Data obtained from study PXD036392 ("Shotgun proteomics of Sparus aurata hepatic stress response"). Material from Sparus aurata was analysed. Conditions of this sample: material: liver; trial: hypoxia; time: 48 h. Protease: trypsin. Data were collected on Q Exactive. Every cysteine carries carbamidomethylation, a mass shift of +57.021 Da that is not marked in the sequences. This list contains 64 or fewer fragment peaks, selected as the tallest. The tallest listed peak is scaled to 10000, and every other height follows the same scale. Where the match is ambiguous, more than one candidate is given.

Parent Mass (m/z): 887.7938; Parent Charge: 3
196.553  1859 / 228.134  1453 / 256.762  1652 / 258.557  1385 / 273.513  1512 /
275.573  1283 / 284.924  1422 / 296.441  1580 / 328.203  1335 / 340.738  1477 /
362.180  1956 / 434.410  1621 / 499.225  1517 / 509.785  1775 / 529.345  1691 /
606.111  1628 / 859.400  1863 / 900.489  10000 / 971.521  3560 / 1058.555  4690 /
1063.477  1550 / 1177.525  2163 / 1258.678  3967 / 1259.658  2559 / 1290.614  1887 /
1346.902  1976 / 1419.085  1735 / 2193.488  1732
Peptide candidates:
1. GFGGAMTDAAAINILSLSAGAQDQLLR (confidence 0.90)
Precursor error: +0.1 ppm
Matched intensity: 49%
From protein: Glucosylceramidase (GBA1, A0A671WHI4)
Location: 106-132
Species: Sparus aurata
Precursor neutral mass: 2660.360 Da
Stretches of unproven order: G1-I12, S16-L17, G20-D23, Q24-R27
Interpreted peaks: 228.134 is IN internal, 529.345 is y4, 900.489 is y8, 971.521 is y9, 1058.555 is y10, 1063.477 is b12, 1177.525 is b13, 1258.678 is y12, 1290.614 is b14